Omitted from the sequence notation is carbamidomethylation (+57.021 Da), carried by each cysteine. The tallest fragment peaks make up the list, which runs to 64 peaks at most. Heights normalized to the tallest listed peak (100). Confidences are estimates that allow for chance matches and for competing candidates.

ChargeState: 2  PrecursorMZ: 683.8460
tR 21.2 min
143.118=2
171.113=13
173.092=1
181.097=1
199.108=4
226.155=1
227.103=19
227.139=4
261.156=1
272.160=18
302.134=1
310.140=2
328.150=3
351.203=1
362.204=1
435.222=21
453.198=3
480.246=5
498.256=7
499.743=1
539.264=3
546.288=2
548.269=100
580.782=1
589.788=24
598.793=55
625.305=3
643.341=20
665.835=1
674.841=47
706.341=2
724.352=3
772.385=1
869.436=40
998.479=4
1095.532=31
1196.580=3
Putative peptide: VATPEPEPPSTNK
P(correct): 99%
Molecular formula: C59H95N15O22 | Monoisotopic mass: 1365.6776 Da | Precursor mass error: -0.1 ppm | Matched intensity: 98% | Precursor neutral mass: 1365.677 Da
Marked peaks:
143.118=2 a2
171.113=13 b2
173.092=1 internal-AT
181.097=1 internal-TP-H2O
199.108=4 internal-TP
226.155=1 n/a
227.103=19 internal-PE
227.139=4 n/a
261.156=1 y2
272.160=18 b3
302.134=1 n/a
310.140=2 internal-TPE-H2O
328.150=3 internal-TPE
351.203=1 b4-H2O
362.204=1 y3
435.222=21 y8 2+
453.198=3 internal-PEPE
480.246=5 b5-H2O
498.256=7 b5
499.743=1 y9 2+
539.264=3 y10-H2O 2+
546.288=2 y5
548.269=100 y10 2+
580.782=1 n/a
589.788=24 y11-H2O 2+
598.793=55 y11 2+
625.305=3 y12-H2O 2+
643.341=20 y6
665.835=1 n/a
674.841=47 prec-H2O 2+
706.341=2 b7-H2O
724.352=3 b7
772.385=1 y7
869.436=40 y8
998.479=4 y9
1095.532=31 y10
1196.580=3 y11

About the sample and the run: Conditions of this sample: run type: standard. Fragmentation was done with HCD. Origin: chemical peptide synthesis.